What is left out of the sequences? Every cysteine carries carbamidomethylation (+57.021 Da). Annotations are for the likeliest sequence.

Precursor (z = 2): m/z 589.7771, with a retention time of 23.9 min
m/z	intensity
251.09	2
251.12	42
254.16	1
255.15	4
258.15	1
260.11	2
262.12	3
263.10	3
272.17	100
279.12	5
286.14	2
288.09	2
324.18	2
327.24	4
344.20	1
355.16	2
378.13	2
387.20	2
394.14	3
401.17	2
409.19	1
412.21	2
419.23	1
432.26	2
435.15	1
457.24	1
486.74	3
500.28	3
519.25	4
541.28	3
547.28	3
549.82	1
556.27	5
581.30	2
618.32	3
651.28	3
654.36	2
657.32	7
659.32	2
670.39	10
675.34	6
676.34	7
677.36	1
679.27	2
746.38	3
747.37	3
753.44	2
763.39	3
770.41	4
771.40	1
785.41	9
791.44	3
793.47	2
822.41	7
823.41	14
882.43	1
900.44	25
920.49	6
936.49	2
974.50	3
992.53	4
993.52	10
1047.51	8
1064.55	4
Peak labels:
251.12 a2+
254.16 y2-H2O+
255.15 y2-NH3+
263.10 int. FD
272.17 y2+
279.12 b2+
286.14 int. DGL
378.13 int. FDD
387.20 y3+
394.14 b3+
401.17 int. DDGL
435.15 int. FDDG
500.28 y4+
651.28 a6+
670.39 y6+
679.27 b6+
785.41 y7+
882.43 y8-H2O+
900.44 y8+
1047.51 y9+
Ranking:
* MFDDGLIDPR (confidence 99%)
Modifications: none; Explained intensity: 61%; Bond coverage: 7 of 9; Order not shown by the fragments: G5-L6, P9-R10
Another precursor seems to contribute: LAGLFQDASVR/2 at m/z 588.82, with y4+ 432.26, y5+ 547.28, y6+ 675.34, y7+ 822.41

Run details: Sample: Myxococcus xanthus. Sample details: material: cells; treatment: biotin 100 µM and cephalexin 35 µg/ml; time: 4 h; medium: 1% CTT liquid medium; extract: streptavidin enrichment of biotinylated proteins, on-bead tryptic digest. Proteins were subjected to digestion with trypsin. Spectra were acquired by HCD fragmentation; the instrument was Orbitrap Exploris 480.